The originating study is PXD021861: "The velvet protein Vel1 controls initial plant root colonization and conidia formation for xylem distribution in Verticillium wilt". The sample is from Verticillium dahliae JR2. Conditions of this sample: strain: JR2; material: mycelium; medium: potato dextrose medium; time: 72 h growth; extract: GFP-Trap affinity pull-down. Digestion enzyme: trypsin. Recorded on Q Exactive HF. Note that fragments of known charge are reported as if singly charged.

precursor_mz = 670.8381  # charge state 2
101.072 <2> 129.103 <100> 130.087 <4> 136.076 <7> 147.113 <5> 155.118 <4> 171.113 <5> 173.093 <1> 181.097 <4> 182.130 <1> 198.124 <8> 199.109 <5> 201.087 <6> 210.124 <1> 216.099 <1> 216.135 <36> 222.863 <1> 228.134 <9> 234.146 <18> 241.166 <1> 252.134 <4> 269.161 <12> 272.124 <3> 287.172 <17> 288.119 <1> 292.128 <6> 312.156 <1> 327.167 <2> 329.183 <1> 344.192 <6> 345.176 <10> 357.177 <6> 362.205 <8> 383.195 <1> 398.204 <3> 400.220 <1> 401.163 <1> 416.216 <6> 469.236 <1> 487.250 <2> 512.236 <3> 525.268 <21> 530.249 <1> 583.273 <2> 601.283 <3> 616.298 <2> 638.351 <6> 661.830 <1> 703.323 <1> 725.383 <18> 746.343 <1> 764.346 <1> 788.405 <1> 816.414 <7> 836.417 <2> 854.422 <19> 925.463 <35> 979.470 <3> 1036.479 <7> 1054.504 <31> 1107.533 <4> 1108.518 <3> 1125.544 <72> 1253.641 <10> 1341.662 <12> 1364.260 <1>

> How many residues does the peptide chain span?
Its length is 12 residues.

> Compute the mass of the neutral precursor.
1339.662 Da, i.e. (m/z − 1.00728) × 2.

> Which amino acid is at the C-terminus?
K, that is, lysine.

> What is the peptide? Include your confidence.
SKAEAESLYQSK (confidence 99%)

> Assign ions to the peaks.
| m/z | ion |
|---|---|
| 101.072 | Q immonium |
| 129.103 | y1-H2O |
| 130.087 | y1-NH3 |
| 136.076 | Y immonium |
| 147.113 | y1 |
| 173.093 | internal-AE-CO |
| 198.124 | b2-H2O |
| 199.109 | b2-NH3 |
| 201.087 | internal-AE |
| 216.099 | internal-QS |
| 216.135 | b2 |
| 234.146 | y2 |
| 269.161 | b3-H2O |
| 272.124 | internal-AEA |
| 287.172 | b3 |
| 288.119 | internal-AES |
| 292.128 | internal-YQ |
| 329.183 | internal-KAE |
| 344.192 | y3-H2O |
| 345.176 | y3-NH3 |
| 362.205 | y3 |
| 398.204 | b4-H2O |
| 400.220 | internal-KAEA |
| 416.216 | b4 |
| 469.236 | b5-H2O |
| 487.250 | b5 |
| 525.268 | y4 |
| 616.298 | b6 |
| 638.351 | y5 |
| 661.830 | p-H2O++ |
| 703.323 | b7 |
| 725.383 | y6 |
| 816.414 | b8 |
| 836.417 | y7-H2O |
| 854.422 | y7 |
| 925.463 | y8 |
| 979.470 | b9 |
| 1054.504 | y9 |
| 1107.533 | b10 |
| 1108.518 | y10-NH3 |
| 1125.544 | y10 |
| 1253.641 | y11 |

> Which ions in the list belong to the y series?
y1, y2, y3, y4, y5, y6, y7, y8, y9, y10 and y11.

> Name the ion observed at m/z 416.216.
Identity of m/z 416.216: b4 - the first 4 residues (SKAE), charge 1+.

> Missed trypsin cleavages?
Missed after K2; count 1.

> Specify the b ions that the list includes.
b2, b3, b4, b5, b6, b7, b8, b9 and b10.